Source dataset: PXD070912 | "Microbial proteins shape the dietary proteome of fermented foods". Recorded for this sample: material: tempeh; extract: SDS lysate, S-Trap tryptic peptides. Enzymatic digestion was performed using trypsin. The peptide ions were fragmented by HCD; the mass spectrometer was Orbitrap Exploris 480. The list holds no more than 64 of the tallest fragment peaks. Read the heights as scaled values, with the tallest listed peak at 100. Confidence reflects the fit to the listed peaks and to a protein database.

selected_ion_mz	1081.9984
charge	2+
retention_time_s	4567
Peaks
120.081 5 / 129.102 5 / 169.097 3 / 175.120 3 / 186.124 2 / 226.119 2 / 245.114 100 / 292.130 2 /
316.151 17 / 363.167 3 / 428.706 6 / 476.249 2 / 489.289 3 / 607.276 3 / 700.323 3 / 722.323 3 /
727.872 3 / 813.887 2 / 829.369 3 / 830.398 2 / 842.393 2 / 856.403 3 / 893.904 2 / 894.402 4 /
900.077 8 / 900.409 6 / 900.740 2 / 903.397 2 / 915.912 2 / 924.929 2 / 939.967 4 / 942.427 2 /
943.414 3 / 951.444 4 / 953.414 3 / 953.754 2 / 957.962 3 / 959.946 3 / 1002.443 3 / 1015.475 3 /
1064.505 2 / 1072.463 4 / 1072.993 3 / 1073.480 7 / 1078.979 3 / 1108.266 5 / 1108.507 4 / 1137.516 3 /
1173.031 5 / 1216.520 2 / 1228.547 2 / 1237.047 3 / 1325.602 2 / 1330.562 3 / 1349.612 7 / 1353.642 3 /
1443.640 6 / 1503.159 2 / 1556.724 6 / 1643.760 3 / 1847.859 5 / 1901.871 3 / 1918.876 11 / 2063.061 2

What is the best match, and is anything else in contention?
GKQQEEENEGSNILSGFAPE (confidence 0.99)

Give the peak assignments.
245.114 is y2, 316.151 is y3, 607.276 is y6, 186.124 is b2, 700.323 is b6, 829.369 is b7, 943.414 is b8, 1072.463 is b9, 1216.520 is b11, 1330.562 is b12, 1443.640 is b13, 722.323 is b13^2, 1556.724 is b14, 1643.760 is b15, 1847.859 is b17, 1918.876 is b18, 959.946 is b18^2, 169.097 is b2-17, 842.393 is b16-17^2, 915.912 is b17-17^2, 1901.871 is b18-17, 951.444 is b18-17^2, 1072.993 is precursor-18^2, 1073.480 is precursor-17^2, 292.130 is internal SGF, 363.167 is internal SGFA, 120.081 is Imm-F